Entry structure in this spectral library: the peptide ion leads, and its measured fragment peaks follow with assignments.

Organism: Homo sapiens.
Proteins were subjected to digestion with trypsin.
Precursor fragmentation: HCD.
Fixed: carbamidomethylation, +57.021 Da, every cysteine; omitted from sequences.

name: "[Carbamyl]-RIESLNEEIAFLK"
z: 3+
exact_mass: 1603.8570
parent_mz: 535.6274
Mz: [102.055, 103.994, 104.234, 105.397, 107.319, 109.240, 112.539, 114.572, 118.598, 120.081, 121.610, 130.561, 143.356, 147.113, 148.584, 149.045, 156.667, 166.696, 175.761, 180.479, 216.098, 221.327, 225.954, 236.077, 238.795, 241.072, 260.197, 264.648, 265.924, 281.051, 298.524, 299.062, 325.700, 332.195, 359.033, 363.446, 363.745, 386.076, 407.266, 412.514, 415.036, 442.239, 447.604, 461.240, 478.303, 490.980, 495.125, 503.108, 511.263, 519.929, 529.273, 551.315, 591.386, 614.361, 642.358, 658.637, 705.202, 720.428, 756.401, 766.302, 816.861, 831.467, 849.473, 903.948, 946.489, 963.520, 997.454, 1014.483, 1037.223, 1045.012, 1077.946, 1123.500, 1304.354, 1475.842]
y: [3391, 692, 877, 723, 681, 781, 646, 699, 768, 1361, 768, 701, 699, 2386, 799, 1176, 729, 841, 741, 838, 1013, 672, 807, 765, 750, 718, 3479, 1079, 807, 2222, 892, 8667, 975, 1882, 901, 760, 809, 789, 3242, 731, 3704, 2421, 754, 1183, 8872, 882, 863, 2318, 4143, 880, 10000, 910, 7900, 2428, 9155, 745, 788, 3755, 4402, 845, 836, 1191, 3345, 767, 939, 2211, 2480, 1907, 917, 810, 964, 3342, 804, 807]
ann: ["imm(E)", null, null, null, null, null, null, null, null, "imm(F)", null, null, null, "y1", null, null, null, null, null, null, null, null, null, null, null, null, "y2", null, null, null, null, null, null, "internal IAF", null, null, null, null, "y3", null, null, "b3", null, "internal EIAF", "y4", null, null, null, "b4-H2O", null, "b4", null, "y5", "a5", "b5", null, null, "y6", "b6", null, null, "y7-H2O", "y7", null, "y8-NH3", "y8", "b8-NH3", "b8", null, null, null, null, null, null]
ID confidence: confident

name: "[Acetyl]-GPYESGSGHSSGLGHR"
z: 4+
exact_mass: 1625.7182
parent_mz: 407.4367
Mz: [110.071, 112.087, 116.071, 117.066, 120.081, 122.071, 126.055, 128.070, 129.102, 130.086, 136.076, 145.061, 147.044, 147.113, 156.593, 158.092, 167.093, 169.097, 171.077, 173.128, 175.119, 178.061, 180.102, 181.061, 185.103, 189.087, 195.088, 197.092, 197.128, 207.113, 217.137, 228.135, 233.128, 241.645, 261.126, 262.151, 264.109, 265.118, 288.203, 291.109, 293.113, 294.148, 303.154, 304.162, 310.643, 312.177, 320.197, 343.234, 357.188, 360.156, 369.152, 369.199, 377.218, 380.519, 382.678, 382.930, 389.184, 389.218, 390.166, 398.179, 403.228, 416.712, 418.205, 425.717, 426.174, 436.710, 448.731, 454.226, 482.283, 488.246, 488.739, 489.198, 495.199, 497.744, 509.210, 513.206, 514.254, 514.707, 515.209, 517.250, 523.713, 524.248, 526.255, 539.305, 560.766, 569.771, 587.314, 613.340, 616.280, 625.287, 626.336, 629.323, 634.292, 654.333, 695.358, 713.368, 768.290, 783.375, 850.427, 907.449]
y: [2883, 464, 390, 403, 390, 554, 388, 413, 2373, 1362, 10000, 545, 389, 3173, 1017, 553, 1131, 5721, 579, 3307, 4513, 901, 1446, 394, 945, 441, 2033, 2145, 769, 1428, 828, 620, 3153, 518, 2899, 554, 473, 3187, 386, 530, 1118, 1077, 484, 705, 414, 1685, 814, 2797, 428, 1031, 372, 6142, 1776, 402, 463, 650, 401, 386, 469, 847, 844, 835, 371, 1536, 804, 431, 466, 870, 504, 399, 429, 475, 548, 1355, 397, 629, 441, 367, 417, 816, 480, 418, 2359, 1634, 1460, 4284, 786, 658, 644, 1819, 2652, 409, 1060, 537, 511, 5190, 769, 645, 428, 430]
ann: ["imm(H)", "imm(R-NH3)", null, "internal SG-CO", null, null, null, null, null, null, "imm(Y)", "internal SG", null, null, "y2^2", "y1-NH3", "internal GH-CO", "a2", null, null, "y1", null, null, null, "y3^2", null, "internal GH", "b2", null, null, null, "internal GLG", null, "y4^2", null, null, null, "internal YE-CO", null, null, "internal YE", null, "y9^3", null, null, "y2", null, null, "y7^2", "b3", "internal SGHS", "y3", null, null, "y15^4", "y15^4 13C", null, null, "internal PYE", null, null, "y8-H2O^2", null, "y8^2", null, null, null, "y9^2", "y4", null, "y10-H2O^2", "b4", null, "y10^2", null, null, null, null, null, "y11-H2O^2", null, null, "y11^2", "y5", "y12-H2O^2", "y12^2", null, null, null, "y13-H2O^2", "y6", null, "y13^2", null, "y7-H2O", "y7", null, null, "y8", "y9"]
ID confidence: confident

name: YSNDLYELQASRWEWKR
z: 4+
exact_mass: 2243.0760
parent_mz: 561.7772
Mz: [101.072, 102.056, 104.053, 110.072, 112.088, 115.087, 116.071, 119.050, 120.081, 129.066, 129.103, 130.066, 130.087, 131.118, 133.043, 136.076, 141.102, 143.118, 147.113, 155.082, 157.061, 158.092, 159.077, 159.092, 171.113, 173.129, 175.119, 178.086, 183.113, 183.149, 185.057, 187.108, 187.144, 189.087, 197.129, 199.108, 199.180, 201.124, 202.083, 213.087, 215.139, 223.108, 225.123, 226.119, 229.118, 230.078, 231.113, 240.098, 240.134, 242.150, 244.093, 244.165, 249.123, 249.159, 251.103, 265.119, 293.114, 300.156, 303.215, 317.109, 343.162, 357.178, 385.172, 413.165, 430.195, 480.174, 489.294, 513.355, 524.277, 548.236, 551.289, 559.797, 565.262, 576.296, 593.253, 606.313, 606.806, 615.314, 618.336, 623.826, 628.380, 663.353, 666.834, 675.362, 680.368, 725.431, 735.883, 744.890, 776.407, 804.412, 817.906, 826.421, 835.424, 839.548, 882.961, 923.480, 940.483, 944.468, 1072.524, 1185.612]
y: [981, 1586, 256, 1544, 300, 480, 299, 702, 3281, 266, 3755, 464, 593, 288, 373, 10000, 277, 661, 726, 378, 244, 401, 312, 760, 276, 1562, 3972, 507, 323, 280, 242, 286, 513, 287, 639, 285, 403, 2034, 672, 301, 611, 859, 253, 264, 944, 726, 236, 282, 295, 396, 251, 388, 294, 331, 541, 341, 554, 579, 256, 1232, 306, 250, 323, 245, 254, 771, 770, 248, 477, 415, 350, 1810, 415, 1666, 296, 292, 337, 982, 262, 2212, 630, 231, 308, 826, 2059, 857, 586, 1597, 1036, 378, 236, 1433, 228, 242, 426, 624, 344, 267, 263, 262]
ann: ["imm(Q)", "imm(E)", null, null, "imm(R-NH3)", null, null, null, null, null, null, null, null, null, null, "imm(Y)", null, null, null, null, null, "y1-NH3", "internal AS", "imm(W)", null, null, "y1", null, null, null, null, null, null, null, null, null, null, null, "internal SN", null, null, "a2", null, null, "internal DL", "internal ND", null, null, null, "internal LQ", null, null, null, null, "b2", "internal YE-CO", "internal YE", null, "y2", "internal SND", "internal NDL", null, null, null, "internal SNDL", "b4", "y3", null, "y7^2", null, "y12^3", "y8^2", "a5", null, "b5", null, null, "y9-NH3^2", "y4", "y9^2", null, null, null, null, "y10^2", null, "y11-H2O^2", "y11^2", null, "y5", "y12-NH3^2", "y12^2", null, null, "y13^2", null, "y14^2", null, null, null]
ID confidence: confident

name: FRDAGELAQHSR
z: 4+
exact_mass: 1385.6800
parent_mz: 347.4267
Mz: [110.071, 120.081, 129.052, 129.102, 129.586, 136.075, 139.624, 141.066, 143.117, 144.164, 157.134, 159.076, 174.113, 175.119, 182.717, 183.350, 185.129, 187.071, 196.508, 197.129, 200.107, 210.105, 213.992, 215.138, 222.621, 231.626, 237.801, 245.958, 251.133, 255.019, 255.134, 255.626, 260.138, 260.396, 260.843, 262.151, 262.986, 263.968, 274.012, 282.138, 284.009, 287.150, 288.145, 288.964, 299.656, 304.983, 313.024, 324.657, 330.054, 338.423, 338.665, 343.173, 356.198, 378.823, 386.975, 399.210, 402.711, 411.714, 413.876, 417.208, 419.203, 420.720, 428.192, 431.215, 440.226, 440.724, 449.231, 490.241, 527.270, 529.240, 545.621, 547.262, 598.306, 676.302, 711.391, 903.508]
y: [127, 1595, 178, 157, 119, 115, 138, 189, 134, 109, 219, 407, 331, 255, 134, 122, 245, 731, 125, 290, 194, 1107, 254, 209, 243, 1694, 268, 167, 226, 807, 355, 382, 364, 172, 175, 831, 798, 171, 296, 355, 3203, 304, 181, 156, 3088, 205, 10000, 325, 172, 203, 313, 237, 4365, 180, 168, 2620, 214, 1489, 1720, 304, 3135, 888, 294, 690, 285, 428, 1709, 978, 1598, 356, 196, 2301, 1348, 1105, 256, 211]
ann: ["imm(H)", "imm(F)", null, null, null, null, null, null, null, null, "internal LA-CO", "internal DA-CO", null, "y1", null, null, "internal LA", "internal DA", null, null, "y3^2", "b3^2", null, null, null, null, "y6^3", null, null, null, "y4-H2O^2", "y4-NH3^2", null, null, null, "y2", null, null, null, null, null, "b2-NH3", null, null, "y5^2", null, null, null, null, null, null, "parent-NH3^4", "y6^2", null, null, "y3", null, "y7-H2O^2", "y11^3", null, "b3", "y7^2", null, null, "y8-H2O^2", null, "y8^2", "b4", "y4", null, null, "b5", "y5", "b6", "y6", null]
ID confidence: confident